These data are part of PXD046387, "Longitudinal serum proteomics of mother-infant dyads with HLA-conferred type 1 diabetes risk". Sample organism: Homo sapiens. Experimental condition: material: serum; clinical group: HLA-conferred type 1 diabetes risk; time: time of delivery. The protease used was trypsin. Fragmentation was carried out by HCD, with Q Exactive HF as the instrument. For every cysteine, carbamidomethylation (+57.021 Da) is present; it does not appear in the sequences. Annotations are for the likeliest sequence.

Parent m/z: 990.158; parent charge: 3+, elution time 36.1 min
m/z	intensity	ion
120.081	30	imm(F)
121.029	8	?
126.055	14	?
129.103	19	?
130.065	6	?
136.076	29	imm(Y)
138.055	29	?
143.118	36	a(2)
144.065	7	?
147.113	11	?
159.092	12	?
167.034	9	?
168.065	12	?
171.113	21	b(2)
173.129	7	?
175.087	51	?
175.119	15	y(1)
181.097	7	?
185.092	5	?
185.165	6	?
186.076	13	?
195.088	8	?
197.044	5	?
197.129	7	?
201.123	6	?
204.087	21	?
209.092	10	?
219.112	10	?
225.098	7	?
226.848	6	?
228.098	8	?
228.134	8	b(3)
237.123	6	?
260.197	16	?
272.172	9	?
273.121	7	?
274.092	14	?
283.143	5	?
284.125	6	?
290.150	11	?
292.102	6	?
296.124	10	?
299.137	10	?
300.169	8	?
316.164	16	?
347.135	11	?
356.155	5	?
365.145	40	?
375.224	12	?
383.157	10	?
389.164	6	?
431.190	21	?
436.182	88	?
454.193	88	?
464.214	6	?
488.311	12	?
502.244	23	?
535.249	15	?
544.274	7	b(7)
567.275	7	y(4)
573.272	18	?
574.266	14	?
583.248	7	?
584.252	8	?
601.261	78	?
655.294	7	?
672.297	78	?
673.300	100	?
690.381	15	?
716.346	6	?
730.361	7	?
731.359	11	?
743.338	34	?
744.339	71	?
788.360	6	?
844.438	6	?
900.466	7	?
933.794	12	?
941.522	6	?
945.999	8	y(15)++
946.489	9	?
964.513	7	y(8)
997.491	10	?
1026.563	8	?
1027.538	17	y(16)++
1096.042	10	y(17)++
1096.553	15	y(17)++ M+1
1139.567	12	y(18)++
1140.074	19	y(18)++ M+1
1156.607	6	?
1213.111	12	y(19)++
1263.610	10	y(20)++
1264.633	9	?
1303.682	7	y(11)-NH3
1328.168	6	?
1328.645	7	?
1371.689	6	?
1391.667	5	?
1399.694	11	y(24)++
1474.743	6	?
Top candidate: AVGSGATFSHYYYMILSRGQIVFMNR
Confidence in the match: 0.90
Other candidates: nothing close
Formula: C135H202N36O36S2 | Matched intensity: 17% | Bonds covered: 11 of 25 | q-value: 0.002 | Residues whose order the peaks leave open: A1-V2, S4-A6, Y12-R18, G19-V22, F23-N25